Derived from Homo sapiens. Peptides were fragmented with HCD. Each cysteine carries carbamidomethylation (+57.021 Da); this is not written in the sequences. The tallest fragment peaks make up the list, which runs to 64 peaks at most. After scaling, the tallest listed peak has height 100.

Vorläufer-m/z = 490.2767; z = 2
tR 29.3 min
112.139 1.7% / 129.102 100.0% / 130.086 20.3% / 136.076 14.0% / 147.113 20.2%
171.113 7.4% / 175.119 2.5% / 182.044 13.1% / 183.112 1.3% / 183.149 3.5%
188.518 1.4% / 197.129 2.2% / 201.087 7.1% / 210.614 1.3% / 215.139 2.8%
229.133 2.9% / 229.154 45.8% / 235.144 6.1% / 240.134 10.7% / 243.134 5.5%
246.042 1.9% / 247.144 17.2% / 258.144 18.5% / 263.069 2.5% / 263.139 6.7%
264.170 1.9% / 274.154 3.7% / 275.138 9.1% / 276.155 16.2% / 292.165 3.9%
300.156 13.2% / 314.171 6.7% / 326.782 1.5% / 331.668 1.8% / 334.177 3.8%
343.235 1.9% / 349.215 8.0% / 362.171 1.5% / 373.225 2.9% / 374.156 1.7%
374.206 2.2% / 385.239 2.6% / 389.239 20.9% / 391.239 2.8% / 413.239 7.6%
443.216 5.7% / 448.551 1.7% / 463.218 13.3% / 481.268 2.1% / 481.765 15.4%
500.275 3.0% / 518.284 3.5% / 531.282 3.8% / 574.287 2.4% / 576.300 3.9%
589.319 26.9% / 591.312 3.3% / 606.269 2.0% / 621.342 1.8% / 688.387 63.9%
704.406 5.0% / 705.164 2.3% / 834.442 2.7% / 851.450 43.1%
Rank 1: KYVAEIEK (almost certain, 99%)
Modified residues: none
Monoisotopic mass: 978.5386 Da
Taxon: Homo sapiens
Measured neutral mass: 978.539 Da
Order not shown by the fragments: none
Fragment ions: 129.102: y(1)-H2O, 130.086: y(1)-NH3, 136.076: imm. Y, 147.113: y(1), 171.113: internal VA, 201.087: internal AE, 215.139: internal EI-CO, 235.144: internal YV-CO, 243.134: internal EI, 258.144: y(2)-H2O, 263.139: internal YV, 264.170: a(2), 274.154: b(2)-H2O, 275.138: b(2)-NH3, 276.155: y(2), 292.165: b(2), 300.156: internal VAE, 314.171: internal AEI, 334.177: internal YVA, 373.225: b(3)-H2O, 374.206: b(3)-NH3, 389.239: y(3), 413.239: internal VAEI, 443.216: internal AEIE, 463.218: internal YVAE, 481.268: precursor-H2O 2+, 481.765: precursor-NH3 2+, 500.275: y(4)-H2O, 518.284: y(4), 574.287: b(5)-NH3, 589.319: y(5), 591.312: b(5), 688.387: y(6), 851.450: y(7)